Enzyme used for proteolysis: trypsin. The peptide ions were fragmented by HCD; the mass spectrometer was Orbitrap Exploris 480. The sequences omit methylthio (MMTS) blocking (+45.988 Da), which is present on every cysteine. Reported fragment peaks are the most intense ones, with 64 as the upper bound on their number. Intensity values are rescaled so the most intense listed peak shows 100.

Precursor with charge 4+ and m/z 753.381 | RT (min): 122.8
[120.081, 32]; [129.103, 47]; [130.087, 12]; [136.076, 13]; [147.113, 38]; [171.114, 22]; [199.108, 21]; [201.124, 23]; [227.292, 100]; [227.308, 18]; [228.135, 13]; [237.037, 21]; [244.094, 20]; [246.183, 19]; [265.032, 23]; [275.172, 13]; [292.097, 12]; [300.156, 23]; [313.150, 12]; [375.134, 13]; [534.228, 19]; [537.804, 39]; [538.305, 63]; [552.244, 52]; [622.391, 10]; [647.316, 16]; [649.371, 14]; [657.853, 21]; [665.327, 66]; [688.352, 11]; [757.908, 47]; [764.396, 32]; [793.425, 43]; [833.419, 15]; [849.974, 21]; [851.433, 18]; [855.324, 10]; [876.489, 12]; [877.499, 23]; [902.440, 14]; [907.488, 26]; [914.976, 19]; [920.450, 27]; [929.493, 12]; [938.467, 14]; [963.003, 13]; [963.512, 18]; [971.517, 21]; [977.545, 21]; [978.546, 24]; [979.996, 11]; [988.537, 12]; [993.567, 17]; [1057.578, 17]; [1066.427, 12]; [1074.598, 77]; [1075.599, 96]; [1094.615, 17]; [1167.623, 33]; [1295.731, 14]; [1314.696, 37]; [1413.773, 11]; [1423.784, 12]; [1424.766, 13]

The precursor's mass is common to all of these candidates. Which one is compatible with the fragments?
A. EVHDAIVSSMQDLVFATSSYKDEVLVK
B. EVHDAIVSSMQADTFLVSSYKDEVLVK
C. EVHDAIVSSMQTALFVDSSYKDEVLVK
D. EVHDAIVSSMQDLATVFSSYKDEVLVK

The peptide is EVHDAIVSSMQDLATVFSSYKDEVLVK (D).

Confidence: 0.99
Interpreted peaks: 665.327 is b6, 552.244 is b5, 757.908 is y13^2, 129.103 is y1-H2O, 793.425 is y14^2, 147.113 is y1, 1314.696 is y11, 1167.623 is y10, 120.081 is imm(F), 764.396 is b7, 920.450 is b9-H2O, 907.488 is y16^2, 300.156 is internal DAI, 201.124 is a2, 971.517 is y17^2, 849.974 is y15^2, 657.853 is y11^2, 244.094 is internal QD, 534.228 is b5-H2O, 246.183 is y2, 851.433 is b8, 963.512 is y17-NH3^2+i, 993.567 is y8, 647.316 is b6-H2O, 833.419 is b8-H2O, 938.467 is b9, 963.003 is y17-NH3^2, 375.134 is internal MQD, 136.076 is imm(Y), 130.087 is y1-NH3, 1413.773 is y12